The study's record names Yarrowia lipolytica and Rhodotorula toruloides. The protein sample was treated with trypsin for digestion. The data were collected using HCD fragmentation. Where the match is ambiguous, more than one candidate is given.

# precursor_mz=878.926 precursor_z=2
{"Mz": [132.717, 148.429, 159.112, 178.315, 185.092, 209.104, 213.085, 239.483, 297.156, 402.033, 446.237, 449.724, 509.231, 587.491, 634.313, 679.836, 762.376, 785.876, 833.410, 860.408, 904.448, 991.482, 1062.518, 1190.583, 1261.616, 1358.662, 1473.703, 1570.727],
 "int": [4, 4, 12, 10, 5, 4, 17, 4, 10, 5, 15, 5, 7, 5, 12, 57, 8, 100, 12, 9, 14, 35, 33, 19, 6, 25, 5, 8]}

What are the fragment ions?
159.112: a2, 185.092: internal-PS, 213.085: internal-PD, 297.156: internal-PAQ, 446.237: y4, 634.313: y6, 679.836: y14^2, 762.376: y7, 785.876: y16^2, 833.410: y8, 904.448: y9, 991.482: y10, 1062.518: y11, 1190.583: y12, 1261.616: y13, 1358.662: y14, 1473.703: y15, 1570.727: y16

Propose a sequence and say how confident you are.
SVPDPAQASAAQSTPSSR, 0.99

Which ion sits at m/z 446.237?
You are looking at y4 at m/z 446.237, which corresponds to the last 4 residues (PSSR), charge 1+.

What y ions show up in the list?
y4, y6, y7, y8, y9, y10, y11, y12, y13, y14, y15 and y16.

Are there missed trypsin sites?
None present.

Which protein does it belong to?
BY PROTMAP: gi|472582460|gb|EMS20146.1| amidohydrolase family protein [Rhodosporidium toruloides NP11] gi|647402412|emb|CDR48666.1| RHTO0S19e01992g1_1 [Rhodosporidium toruloides] (FGENESH: predicted gene_13.230, A0A0K3CLK1, Rhodotorula toruloides), residues 8 to 25; the same sequence is also encoded elsewhere (other genes: 1).